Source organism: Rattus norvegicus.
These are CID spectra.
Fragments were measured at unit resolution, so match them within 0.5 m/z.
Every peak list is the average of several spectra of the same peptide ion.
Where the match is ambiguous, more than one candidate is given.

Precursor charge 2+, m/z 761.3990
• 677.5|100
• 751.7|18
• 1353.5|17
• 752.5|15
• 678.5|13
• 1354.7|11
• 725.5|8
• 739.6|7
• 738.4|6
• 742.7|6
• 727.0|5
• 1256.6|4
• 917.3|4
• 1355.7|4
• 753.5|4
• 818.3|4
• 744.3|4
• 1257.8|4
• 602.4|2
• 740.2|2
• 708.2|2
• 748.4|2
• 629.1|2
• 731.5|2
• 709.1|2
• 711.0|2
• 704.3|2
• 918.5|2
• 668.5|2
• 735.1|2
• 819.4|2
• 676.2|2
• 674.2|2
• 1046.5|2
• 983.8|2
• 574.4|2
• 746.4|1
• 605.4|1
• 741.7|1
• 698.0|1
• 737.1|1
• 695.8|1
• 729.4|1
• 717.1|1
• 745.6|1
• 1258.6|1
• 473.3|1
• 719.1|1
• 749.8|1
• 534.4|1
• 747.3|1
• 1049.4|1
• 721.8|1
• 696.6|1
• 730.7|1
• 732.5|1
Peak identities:
mz,ion
602.4,y5
677.5,y12++
818.3,y7
819.4,y7 isotope
917.3,y8
1256.6,y11
1353.5,y12
1354.7,y12 isotope
Putative peptide: APPPLEVSEEQVAR 99%
Matched intensity: 49%
Bonds covered: 5 of 13